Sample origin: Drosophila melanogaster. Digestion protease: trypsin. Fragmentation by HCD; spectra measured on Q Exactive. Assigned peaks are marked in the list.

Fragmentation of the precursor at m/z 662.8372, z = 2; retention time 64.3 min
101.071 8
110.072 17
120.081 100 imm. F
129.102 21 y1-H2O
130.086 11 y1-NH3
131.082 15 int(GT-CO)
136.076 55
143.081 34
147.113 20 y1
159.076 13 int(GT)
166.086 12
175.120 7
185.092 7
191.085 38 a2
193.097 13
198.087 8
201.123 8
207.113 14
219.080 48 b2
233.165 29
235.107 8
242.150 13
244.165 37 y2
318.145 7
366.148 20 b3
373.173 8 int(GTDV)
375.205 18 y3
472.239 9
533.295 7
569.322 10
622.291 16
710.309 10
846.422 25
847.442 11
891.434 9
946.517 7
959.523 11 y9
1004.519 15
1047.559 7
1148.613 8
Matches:
1. SMFIGTDVVMPK [90%]
Intensity explained: 49% | Backbone bonds with an ion: 5 of 11 | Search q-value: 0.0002 | Measured neutral mass: 1323.660 Da | Order not fixed by the main ion series: S1-M2, I4-V9